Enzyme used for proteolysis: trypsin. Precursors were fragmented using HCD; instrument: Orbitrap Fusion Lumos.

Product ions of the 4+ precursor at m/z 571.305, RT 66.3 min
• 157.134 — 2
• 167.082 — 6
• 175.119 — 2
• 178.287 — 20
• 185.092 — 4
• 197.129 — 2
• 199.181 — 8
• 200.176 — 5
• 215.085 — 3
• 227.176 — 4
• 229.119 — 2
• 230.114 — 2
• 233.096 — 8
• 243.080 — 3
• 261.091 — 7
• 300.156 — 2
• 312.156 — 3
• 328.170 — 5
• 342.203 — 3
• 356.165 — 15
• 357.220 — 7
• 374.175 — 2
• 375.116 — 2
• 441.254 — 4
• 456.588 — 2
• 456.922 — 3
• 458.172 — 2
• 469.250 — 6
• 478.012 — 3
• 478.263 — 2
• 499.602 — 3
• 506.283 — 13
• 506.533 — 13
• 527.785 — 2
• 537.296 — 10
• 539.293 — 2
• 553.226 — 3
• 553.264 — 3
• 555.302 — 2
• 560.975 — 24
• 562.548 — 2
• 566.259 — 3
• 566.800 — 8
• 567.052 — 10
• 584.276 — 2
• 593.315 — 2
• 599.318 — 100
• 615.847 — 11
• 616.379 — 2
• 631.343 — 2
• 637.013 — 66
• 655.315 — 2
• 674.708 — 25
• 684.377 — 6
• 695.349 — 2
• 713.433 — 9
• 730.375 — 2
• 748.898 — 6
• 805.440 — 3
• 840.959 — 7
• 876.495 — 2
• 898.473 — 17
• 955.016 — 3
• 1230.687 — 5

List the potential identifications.
EMLLDAIEHPEKYPNLTIR
Est. probability: 99%

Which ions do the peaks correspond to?
y1	175.119
int. LL-CO	199.181
int. LL	227.176
int. LD	229.119
a2	233.096
b2-H2O	243.080
b2	261.091
int. LDA	300.156
int. LLD	342.203
b3-H2O	356.165
y6++	357.220
b3	374.175
y11+++	456.588
y11+++ iso1	456.922
b4-H2O	469.250
y16++++	478.012
y16++++ iso1	478.263
y12+++	499.602
y17++++	506.283
y17++++ iso1	506.533
y13+++	537.296
y14+++	560.975
parent-H2O++++	566.800
parent-NH3++++	567.052
b5-H2O	584.276
y15+++	599.318
y10++	615.847
y5	616.379
y16+++	637.013
b6-H2O	655.315
y17+++	674.708
y11++	684.377
y6	713.433
y12++	748.898
y13++	805.440
y14++	840.959
y7	876.495
y15++	898.473
y16++	955.016
y10	1230.687